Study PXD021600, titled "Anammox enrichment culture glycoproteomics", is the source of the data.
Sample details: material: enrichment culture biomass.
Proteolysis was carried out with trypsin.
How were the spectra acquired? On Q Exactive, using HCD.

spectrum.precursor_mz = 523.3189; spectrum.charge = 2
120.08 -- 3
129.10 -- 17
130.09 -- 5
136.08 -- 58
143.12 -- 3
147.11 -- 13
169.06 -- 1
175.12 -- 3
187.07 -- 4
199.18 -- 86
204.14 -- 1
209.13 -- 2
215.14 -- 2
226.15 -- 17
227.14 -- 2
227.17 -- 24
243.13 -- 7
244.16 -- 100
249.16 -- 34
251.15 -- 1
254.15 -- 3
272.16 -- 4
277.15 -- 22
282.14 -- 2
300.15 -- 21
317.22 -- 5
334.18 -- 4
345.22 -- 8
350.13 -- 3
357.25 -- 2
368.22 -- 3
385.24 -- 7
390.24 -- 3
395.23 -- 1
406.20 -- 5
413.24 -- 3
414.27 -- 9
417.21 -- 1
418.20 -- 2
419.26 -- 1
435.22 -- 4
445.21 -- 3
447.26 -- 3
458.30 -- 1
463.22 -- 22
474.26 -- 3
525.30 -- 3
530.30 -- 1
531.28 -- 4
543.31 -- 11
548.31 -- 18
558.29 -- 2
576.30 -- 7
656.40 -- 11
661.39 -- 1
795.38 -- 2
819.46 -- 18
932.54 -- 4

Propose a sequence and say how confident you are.
1) LLYLEGIPK [confident]

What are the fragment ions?
129.10	y1-H2O
130.09	y1-NH3
136.08	Imm-Y
147.11	y1
169.06	int(EG-H2O)
187.07	int(EG)
199.18	a2
215.14	int(LE-CO)
226.15	y2-H2O
227.14	y2-NH3
227.17	b2
243.13	int(LE)
244.16	y2
249.16	int(LY-CO)
272.16	y5++
277.15	int(LY)
282.14	int(LEG-H2O)
300.15	int(LEG)
357.25	y3
390.24	b3
406.20	int(YLE)
413.24	int(LEGI)
414.27	y4
463.22	int(YLEG)
525.30	y5-H2O
543.31	y5
656.40	y6
819.46	y7
932.54	y8

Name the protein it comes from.
Bacterioferritin (bfr, Q1Q5F8, Kuenenia stuttgartiensis), residues 62 to 70.

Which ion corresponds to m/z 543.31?
The ion observed at m/z 543.31 is y5. It represents the last 5 residues (EGIPK), charge 1+.

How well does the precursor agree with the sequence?
+1.3 ppm, based on a calculated m/z of 523.3182.

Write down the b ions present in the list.
b2 and b3.